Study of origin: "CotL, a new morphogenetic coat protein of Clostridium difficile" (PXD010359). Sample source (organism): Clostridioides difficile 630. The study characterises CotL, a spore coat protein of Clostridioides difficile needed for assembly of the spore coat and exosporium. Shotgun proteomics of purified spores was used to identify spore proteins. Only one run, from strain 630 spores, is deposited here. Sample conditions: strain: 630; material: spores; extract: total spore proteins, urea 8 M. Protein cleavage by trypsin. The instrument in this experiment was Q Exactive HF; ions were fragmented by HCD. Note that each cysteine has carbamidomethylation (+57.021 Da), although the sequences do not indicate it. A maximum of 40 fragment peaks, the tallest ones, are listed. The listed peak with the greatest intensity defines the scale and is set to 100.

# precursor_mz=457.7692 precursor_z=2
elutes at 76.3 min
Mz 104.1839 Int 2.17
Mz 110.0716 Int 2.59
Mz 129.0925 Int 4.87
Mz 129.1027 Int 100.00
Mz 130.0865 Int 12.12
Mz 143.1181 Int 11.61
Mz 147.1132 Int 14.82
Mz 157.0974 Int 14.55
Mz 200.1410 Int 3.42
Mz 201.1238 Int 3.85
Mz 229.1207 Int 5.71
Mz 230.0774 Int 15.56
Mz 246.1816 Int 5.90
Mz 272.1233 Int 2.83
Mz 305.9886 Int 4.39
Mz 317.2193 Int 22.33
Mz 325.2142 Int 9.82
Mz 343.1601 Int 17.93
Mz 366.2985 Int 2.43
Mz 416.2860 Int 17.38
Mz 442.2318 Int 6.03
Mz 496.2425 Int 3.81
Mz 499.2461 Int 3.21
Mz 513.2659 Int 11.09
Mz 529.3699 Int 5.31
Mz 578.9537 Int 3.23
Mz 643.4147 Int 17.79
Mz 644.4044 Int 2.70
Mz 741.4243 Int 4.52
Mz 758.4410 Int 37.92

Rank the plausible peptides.
[Carbamyl]-IDNIVAVK - 85%

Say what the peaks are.
a(1): 129.1027
y(1)-NH3: 130.0865
y(1): 147.1132
b(1): 157.0974
int(DN): 230.0774
y(2): 246.1816
b(2): 272.1233
y(3): 317.2193
int(DNI): 343.1601
y(4): 416.2860
int(DNIV): 442.2318
b(4): 499.2461
y(5): 529.3699
y(6): 643.4147
y(7)-NH3: 741.4243
y(7): 758.4410

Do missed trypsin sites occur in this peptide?
Missed sites: 0.